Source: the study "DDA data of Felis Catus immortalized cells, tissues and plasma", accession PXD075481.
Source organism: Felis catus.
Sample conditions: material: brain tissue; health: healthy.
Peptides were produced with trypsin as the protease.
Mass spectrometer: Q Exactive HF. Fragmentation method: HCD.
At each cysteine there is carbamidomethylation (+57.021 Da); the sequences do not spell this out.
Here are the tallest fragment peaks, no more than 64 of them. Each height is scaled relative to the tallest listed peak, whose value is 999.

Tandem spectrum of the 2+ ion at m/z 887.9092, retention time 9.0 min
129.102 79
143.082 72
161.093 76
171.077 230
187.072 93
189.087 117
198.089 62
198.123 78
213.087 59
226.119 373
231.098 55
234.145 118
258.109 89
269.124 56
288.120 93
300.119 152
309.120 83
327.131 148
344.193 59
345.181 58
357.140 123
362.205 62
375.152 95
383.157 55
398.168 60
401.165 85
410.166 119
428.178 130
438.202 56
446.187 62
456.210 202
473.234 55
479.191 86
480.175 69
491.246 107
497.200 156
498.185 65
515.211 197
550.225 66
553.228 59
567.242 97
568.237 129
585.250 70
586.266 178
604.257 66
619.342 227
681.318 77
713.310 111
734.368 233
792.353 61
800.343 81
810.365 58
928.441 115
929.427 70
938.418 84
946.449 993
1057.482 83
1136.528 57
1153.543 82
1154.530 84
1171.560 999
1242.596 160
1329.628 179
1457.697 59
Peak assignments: 234.145 is y2; 362.205 is y3; 491.246 is y4; 619.342 is y5; 734.368 is y6; 946.449 is y8; 1171.560 is y10; 1242.596 is y11; 1329.628 is y12; 1457.697 is y14; 189.087 is b2; 375.152 is b4; 446.187 is b5; 604.257 is b7; 129.102 is y1-H2O; 344.193 is y3-H2O; 345.181 is y3-NH3; 473.234 is y4-H2O; 928.441 is y8-H2O; 929.427 is y8-NH3; 1057.482 is y9-NH3; 1153.543 is y10-H2O; 1154.530 is y10-NH3; 171.077 is b2-H2O; 300.119 is b3-H2O; 357.140 is b4-H2O; 428.178 is b5-H2O; 515.211 is b6-H2O; 161.093 is a2; 187.072 is int(EG); 198.123 is int(PQ-CO); 213.087 is int(PD); 226.119 is int(PQ); 231.098 is int(TE); 258.109 is int(EQ); 288.120 is int(TEG); 438.202 is int(PQPD); 456.210 is int(PDDK); 553.228 is int(PQPDD); 585.250 is int(PDDKE); 681.318 is int(PQPDDK); 713.310 is int(PDDKEQ)
First choice: STEGASAPQPDDKEQSK
Confidence: confident, 99%
Modified residues: none
Calculated monoisotopic mass: 1773.8017 Da
Precursor mass error: +1.2 ppm
Backbone bonds with an ion: 12 of 16
Measured neutral mass: 1773.804 Da
Stretches of unproven order: S1-T2, P8-Q9, P10-D11, S16-K17